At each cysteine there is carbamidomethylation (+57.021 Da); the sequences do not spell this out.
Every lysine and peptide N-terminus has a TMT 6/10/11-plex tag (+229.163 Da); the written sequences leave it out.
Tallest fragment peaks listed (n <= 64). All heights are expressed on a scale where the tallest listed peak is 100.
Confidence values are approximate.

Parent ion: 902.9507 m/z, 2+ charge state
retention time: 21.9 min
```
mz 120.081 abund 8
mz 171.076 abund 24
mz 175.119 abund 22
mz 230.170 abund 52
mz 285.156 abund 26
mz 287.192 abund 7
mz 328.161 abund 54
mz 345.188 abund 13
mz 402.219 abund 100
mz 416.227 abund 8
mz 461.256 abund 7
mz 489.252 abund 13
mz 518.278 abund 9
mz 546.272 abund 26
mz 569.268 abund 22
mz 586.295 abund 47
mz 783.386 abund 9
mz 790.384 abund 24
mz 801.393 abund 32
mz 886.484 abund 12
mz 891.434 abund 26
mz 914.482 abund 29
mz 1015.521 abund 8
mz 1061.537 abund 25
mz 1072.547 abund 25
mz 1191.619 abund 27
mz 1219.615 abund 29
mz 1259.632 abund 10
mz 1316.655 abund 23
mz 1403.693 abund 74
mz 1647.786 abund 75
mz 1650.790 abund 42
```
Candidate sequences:
1. GDSGPTGLTGFP(+15.99)GAP(+15.99)GR (confidence 75%)
Precursor neutral mass: 1803.887 Da
Annotation:
m/z 120.081: F immonium
m/z 171.076: int(P(+15.99)G)
m/z 175.119: y1
m/z 230.170: tag ion
m/z 287.192: b1
m/z 328.161: y3-NH3
m/z 345.188: y3
m/z 402.219: b2
m/z 416.227: y4
m/z 461.256: a3
m/z 489.252: b3
m/z 518.278: a4
m/z 546.272: b4
m/z 569.268: y6-NH3
m/z 586.295: y6
m/z 783.386: b7-H2O
m/z 790.384: y8
m/z 801.393: b7
m/z 886.484: a8
m/z 891.434: y9
m/z 914.482: b8
m/z 1015.521: b9
m/z 1061.537: y11
m/z 1072.547: b10
m/z 1191.619: a11
m/z 1219.615: b11
m/z 1259.632: y13
m/z 1316.655: y14
m/z 1403.693: y15

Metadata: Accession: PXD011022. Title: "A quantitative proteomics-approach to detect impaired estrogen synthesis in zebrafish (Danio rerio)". Sample from Danio rerio. Sample details: material: testis; time: 21 days exposure. Digestion: trypsin. Recorded on Q Exactive.